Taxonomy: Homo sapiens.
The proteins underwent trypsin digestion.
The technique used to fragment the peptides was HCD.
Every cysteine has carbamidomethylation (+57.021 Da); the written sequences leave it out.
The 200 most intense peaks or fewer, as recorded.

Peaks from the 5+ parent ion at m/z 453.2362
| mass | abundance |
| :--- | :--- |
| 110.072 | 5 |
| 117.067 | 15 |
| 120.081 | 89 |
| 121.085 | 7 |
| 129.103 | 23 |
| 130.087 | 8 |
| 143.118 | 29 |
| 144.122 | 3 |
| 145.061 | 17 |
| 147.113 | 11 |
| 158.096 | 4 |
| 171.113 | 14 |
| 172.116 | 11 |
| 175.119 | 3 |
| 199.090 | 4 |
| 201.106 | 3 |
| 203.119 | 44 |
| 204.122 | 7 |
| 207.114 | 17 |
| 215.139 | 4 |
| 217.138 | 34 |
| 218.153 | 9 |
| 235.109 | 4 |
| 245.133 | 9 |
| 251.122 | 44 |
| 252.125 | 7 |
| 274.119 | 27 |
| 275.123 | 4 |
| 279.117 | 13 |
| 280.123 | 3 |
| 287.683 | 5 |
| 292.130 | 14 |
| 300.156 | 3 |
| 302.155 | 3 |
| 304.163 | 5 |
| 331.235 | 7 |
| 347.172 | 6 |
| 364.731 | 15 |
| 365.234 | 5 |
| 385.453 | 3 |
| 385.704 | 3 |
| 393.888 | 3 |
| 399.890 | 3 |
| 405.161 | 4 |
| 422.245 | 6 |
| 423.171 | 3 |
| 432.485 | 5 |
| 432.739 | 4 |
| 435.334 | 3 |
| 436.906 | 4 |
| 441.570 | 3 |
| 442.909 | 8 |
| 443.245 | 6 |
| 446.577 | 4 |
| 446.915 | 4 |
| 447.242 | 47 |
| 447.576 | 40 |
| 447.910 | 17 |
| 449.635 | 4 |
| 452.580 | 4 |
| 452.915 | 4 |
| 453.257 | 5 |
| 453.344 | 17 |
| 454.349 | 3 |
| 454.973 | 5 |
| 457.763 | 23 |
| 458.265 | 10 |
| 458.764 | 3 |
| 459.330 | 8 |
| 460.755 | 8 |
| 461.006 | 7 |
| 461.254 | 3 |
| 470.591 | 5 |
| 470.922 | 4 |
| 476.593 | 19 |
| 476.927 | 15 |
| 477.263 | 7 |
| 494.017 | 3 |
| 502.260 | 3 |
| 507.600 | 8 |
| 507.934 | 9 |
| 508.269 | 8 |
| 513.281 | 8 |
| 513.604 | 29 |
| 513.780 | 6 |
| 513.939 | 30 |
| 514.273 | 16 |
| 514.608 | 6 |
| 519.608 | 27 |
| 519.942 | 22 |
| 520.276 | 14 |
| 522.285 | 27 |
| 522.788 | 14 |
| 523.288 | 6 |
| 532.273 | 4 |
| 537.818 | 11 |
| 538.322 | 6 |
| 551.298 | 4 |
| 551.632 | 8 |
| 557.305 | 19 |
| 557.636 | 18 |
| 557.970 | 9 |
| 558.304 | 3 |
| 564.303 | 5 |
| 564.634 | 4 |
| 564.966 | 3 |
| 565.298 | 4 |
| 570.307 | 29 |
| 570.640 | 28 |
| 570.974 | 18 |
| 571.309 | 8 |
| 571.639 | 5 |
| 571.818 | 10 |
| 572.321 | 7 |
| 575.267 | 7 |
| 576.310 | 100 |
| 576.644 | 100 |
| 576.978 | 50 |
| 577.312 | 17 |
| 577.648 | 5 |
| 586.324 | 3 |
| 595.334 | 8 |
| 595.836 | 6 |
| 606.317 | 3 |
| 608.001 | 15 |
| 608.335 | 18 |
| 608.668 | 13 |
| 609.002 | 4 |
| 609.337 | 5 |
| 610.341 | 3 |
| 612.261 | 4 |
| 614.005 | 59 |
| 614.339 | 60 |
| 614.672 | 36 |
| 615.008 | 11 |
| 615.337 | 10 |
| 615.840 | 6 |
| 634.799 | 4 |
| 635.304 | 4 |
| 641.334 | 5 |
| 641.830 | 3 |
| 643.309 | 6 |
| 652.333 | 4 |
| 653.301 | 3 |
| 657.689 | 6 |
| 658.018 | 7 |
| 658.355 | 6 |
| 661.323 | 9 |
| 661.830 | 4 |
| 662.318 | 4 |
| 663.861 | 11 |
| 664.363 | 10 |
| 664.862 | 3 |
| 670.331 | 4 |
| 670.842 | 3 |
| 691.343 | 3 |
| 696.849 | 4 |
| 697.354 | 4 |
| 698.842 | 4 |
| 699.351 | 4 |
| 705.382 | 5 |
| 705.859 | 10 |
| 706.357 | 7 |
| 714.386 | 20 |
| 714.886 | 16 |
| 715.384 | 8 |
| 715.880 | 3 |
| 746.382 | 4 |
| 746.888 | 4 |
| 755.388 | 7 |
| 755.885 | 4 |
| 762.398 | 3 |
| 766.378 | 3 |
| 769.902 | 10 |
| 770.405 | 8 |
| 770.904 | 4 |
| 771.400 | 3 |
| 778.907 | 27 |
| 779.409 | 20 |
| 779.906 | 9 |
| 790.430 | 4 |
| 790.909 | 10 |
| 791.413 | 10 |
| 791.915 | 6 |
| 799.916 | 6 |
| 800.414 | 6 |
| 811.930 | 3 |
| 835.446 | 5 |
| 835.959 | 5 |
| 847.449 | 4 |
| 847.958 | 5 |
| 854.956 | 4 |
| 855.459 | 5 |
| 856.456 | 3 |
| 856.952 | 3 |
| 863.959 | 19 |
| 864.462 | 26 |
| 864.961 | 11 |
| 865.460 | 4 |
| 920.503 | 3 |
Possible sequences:
1. GSFMLGLETHDRKSEDKLAK	99%
PTMs: none; Molecular formula: C97H160N28O32S; Calculated mass: 2261.1474 Da; Share of listed intensity explained: 59%; Protein: COP9 signalosome complex subunit 5 (COPS5, Q92905); Protein positions: 283-302; Protein's organism: Homo sapiens
Fragment matches: imm(H) 110.07; a2 117.07; imm(F) 120.08; imm(F) isotope 121.09; y1-18 129.10; y1-17 130.09; LG-28 internal 143.12; LG-28 internal isotope 144.12; b2 145.06; y1 147.11; LG internal 171.11; SF-28 internal 207.11; ML-28 internal 217.14; y2 218.15; SF internal 235.11; ML internal 245.13; FM-28 internal 251.12; FM-28 internal isotope 252.13; b3-18 274.12; b3-18 isotope 275.12; FM internal 279.12; FM internal isotope 280.12; y5^2+ 287.68; b3 292.13; GLE internal 300.16; MLG internal 302.16; y3 331.24; b4-18 405.16; b4 423.17; y11^3+ 442.91; y11^3+ isotope 443.25; p-18^5+ 449.64; y4 459.33; y12^3+ 476.59; y12^3+ isotope 476.93; y12^3+ 2nd isotope 477.26; y13^3+ 519.61; y13^3+ isotope 519.94; y13^3+ 2nd isotope 520.28; y9^2+ 537.82; y9^2+ isotope 538.32; y14^3+ 557.31; y14^3+ isotope 557.64; y14^3+ 2nd isotope 557.97; y14^3+ 3rd isotope 558.30; b6-18 575.27; y15^3+ 576.31; y15^3+ isotope 576.64; y15^3+ 2nd isotope 576.98; y15^3+ 3rd isotope 577.31; y10-18^2+ 586.32; y10^2+ 595.33; y10^2+ isotope 595.84; y16^3+ 614.01; y16^3+ isotope 614.34; y16^3+ 2nd isotope 614.67; y16^3+ 3rd isotope 615.01; y17^3+ 657.69; y17^3+ isotope 658.02; y17^3+ 2nd isotope 658.36; y11^2+ 663.86; y11^2+ isotope 664.36; y11^2+ 2nd isotope 664.86; y12-18^2+ 705.38; y12^2+ 714.39; y12^2+ isotope 714.89; y12^2+ 2nd isotope 715.38; y12^2+ 3rd isotope 715.88; y13-18^2+ 769.90; y13-18^2+ isotope 770.41; y13-18^2+ 2nd isotope 770.90; y13-18^2+ 3rd isotope 771.40; y13^2+ 778.91; y13^2+ isotope 779.41; y13^2+ 2nd isotope 779.91; y7 790.43; y14^2+ 835.45; y15-18^2+ 854.96; y15-18^2+ isotope 855.46; y15^2+ 863.96; y15^2+ isotope 864.46; y15^2+ 2nd isotope 864.96; y15^2+ 3rd isotope 865.46; y16^2+ 920.50